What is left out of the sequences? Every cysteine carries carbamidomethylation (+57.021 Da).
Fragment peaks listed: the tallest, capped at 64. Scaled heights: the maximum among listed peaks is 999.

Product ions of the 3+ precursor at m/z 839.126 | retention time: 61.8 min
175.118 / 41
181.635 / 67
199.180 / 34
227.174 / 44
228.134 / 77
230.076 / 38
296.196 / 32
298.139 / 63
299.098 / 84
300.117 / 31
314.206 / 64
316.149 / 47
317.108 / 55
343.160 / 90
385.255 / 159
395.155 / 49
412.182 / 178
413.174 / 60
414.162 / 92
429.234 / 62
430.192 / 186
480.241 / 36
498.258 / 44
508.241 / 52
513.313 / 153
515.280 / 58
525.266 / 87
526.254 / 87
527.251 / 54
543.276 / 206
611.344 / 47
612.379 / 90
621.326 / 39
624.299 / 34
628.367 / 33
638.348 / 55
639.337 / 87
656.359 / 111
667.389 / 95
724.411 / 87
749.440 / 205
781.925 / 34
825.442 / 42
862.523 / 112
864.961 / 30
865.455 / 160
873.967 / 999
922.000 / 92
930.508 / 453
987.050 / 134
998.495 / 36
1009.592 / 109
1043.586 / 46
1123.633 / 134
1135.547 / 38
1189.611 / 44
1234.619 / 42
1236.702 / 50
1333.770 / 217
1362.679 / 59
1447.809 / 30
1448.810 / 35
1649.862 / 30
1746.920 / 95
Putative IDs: {"INDSLILPSDNPLNFLHVQPLR": "near certain"}
PTMs: none; Intensity explained: 88%; Cleavages seen: 18 of 21; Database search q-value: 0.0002; Source protein: Uncharacterized protein YMR160W (YMR160W, Q03823); Position in protein: 192-213; Taxon: Saccharomyces cerevisiae
Fragment ions:
y1	175.118
internal LI-CO	199.180
internal LI	227.174
b2	228.134
internal ND	230.076
internal SLI-H2O	296.196
internal DSL-H2O	298.139
internal NDS-H2O	299.098
internal PSD	300.117
internal SLI	314.206
internal DSL	316.149
internal NDS	317.108
b3	343.160
y3	385.255
b4-H2O	412.182
internal PSDN	414.162
internal DSLI	429.234
b4	430.192
y4	513.313
a5	515.280
b5-H2O	525.266
b5-NH3	526.254
b5	543.276
y5	612.379
internal PSDNPL	624.299
a6	628.367
b6-H2O	638.348
b6-NH3	639.337
b6	656.359
y11^2	667.389
y12^2	724.411
y6	749.440
y13^2	781.925
y14^2	825.442
y7	862.523
y15-H2O^2	864.961
y15-NH3^2	865.455
y15^2	873.967
y16-NH3^2	922.000
y16^2	930.508
y17^2	987.050
y8	1009.592
y18^2	1043.586
y9	1123.633
y11	1333.770
y12	1447.809
y12 M+1	1448.810
y14	1649.862
y15	1746.920

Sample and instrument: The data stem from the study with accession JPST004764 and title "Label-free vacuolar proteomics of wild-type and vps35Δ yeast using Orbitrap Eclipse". This sample is of Saccharomyces cerevisiae origin. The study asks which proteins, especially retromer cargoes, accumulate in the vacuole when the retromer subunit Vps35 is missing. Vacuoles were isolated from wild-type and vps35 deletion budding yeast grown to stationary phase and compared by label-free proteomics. Experimental condition: strain: BY4741; material: isolated vacuoles; genotype: vps35 deletion; time: stationary phase. Digestion enzyme: trypsin. Fragmentation: HCD; instrument: Orbitrap Eclipse.